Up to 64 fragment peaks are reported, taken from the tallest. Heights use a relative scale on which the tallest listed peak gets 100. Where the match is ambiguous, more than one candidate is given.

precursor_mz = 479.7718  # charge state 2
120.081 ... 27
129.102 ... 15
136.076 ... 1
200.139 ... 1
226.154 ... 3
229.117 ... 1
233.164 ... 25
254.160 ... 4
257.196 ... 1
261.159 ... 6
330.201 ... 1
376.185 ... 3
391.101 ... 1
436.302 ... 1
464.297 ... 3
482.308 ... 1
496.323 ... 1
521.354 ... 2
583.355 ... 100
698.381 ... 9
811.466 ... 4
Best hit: FLDPRPLT
Reliability: 0.98
Modifications: none | Theoretical neutral mass: 957.5284 Da | Share of listed intensity explained: 87% | Cleavages seen: 4 of 7 | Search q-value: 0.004 | Precursor neutral mass: 957.529 Da
Marked peaks:
mz,ion
120.081,imm F
229.117,internal LD
233.164,a2
254.160,internal PR
261.159,b2
330.201,y3
376.185,b3
464.297,internal PRPL
583.355,y5
698.381,y6
811.466,y7

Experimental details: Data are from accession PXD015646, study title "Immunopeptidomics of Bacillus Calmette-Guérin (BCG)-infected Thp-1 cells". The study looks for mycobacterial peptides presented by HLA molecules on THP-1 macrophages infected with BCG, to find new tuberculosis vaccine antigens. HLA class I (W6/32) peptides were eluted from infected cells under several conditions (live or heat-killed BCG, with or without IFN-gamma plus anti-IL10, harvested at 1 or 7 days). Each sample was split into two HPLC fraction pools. Recorded for this sample: organism: Homo sapiens infected with Mycobacterium bovis BCG; strain: THP-1; material: macrophage-like cells (PMA-differentiated); treatment: infection with BCG-GFP; extract: HLA class I-bound peptides (W6/32 immunoprecipitation); fraction: pooled odd HPLC fractions. These are peptides measured without any protease digest. Mass spectrometer used: Orbitrap Fusion Lumos.